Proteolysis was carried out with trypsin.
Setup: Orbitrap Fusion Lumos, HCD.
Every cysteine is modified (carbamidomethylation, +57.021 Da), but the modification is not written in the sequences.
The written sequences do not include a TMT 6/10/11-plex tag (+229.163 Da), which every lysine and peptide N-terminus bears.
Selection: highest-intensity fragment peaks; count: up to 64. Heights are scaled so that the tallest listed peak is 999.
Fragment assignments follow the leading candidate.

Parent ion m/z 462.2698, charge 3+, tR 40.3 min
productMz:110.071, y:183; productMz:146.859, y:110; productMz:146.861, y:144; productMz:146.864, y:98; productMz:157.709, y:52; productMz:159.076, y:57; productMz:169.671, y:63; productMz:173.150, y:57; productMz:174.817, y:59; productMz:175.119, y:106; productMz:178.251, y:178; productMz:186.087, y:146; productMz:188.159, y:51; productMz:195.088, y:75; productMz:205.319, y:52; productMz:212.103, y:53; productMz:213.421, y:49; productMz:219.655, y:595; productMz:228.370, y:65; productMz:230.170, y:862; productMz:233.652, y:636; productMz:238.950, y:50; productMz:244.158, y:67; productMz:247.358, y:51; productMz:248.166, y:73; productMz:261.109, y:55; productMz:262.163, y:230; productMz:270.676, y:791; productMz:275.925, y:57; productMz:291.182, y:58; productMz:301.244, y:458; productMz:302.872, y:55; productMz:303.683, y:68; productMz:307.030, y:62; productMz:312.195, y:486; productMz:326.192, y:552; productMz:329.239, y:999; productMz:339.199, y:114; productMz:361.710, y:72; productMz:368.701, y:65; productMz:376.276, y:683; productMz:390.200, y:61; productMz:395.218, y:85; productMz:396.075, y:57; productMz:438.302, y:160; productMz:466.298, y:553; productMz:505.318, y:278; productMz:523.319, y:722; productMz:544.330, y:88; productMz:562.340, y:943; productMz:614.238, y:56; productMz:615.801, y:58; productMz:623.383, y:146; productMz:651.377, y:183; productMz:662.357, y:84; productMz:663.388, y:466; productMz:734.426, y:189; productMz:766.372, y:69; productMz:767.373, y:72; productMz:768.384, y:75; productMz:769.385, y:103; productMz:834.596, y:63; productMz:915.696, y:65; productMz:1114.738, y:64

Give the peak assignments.
376.28: y1+, 505.32: y2+, 562.34: y3+, 663.39: y4+, 734.43: y5+, 329.24: b1+, 466.30: b2+, 233.65: b2++, 523.32: b3+, 262.16: b3++, 651.38: b4+, 326.19: b4++, 361.71: b5++, 244.16: y2-H2O++, 544.33: y3-H2O+, 301.24: a1+, 438.30: a2+, 623.38: a4+, 159.08: TG internal, 186.09: GQ internal, 195.09: HG internal, 110.07: imm(H), 230.17: whole tag

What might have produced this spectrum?
VHGQATGEK
P(correct): 0.99

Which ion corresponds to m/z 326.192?
Ion: b4++. m/z: 326.192. Corresponds to the first 4 residues (VHGQ), charge 2+.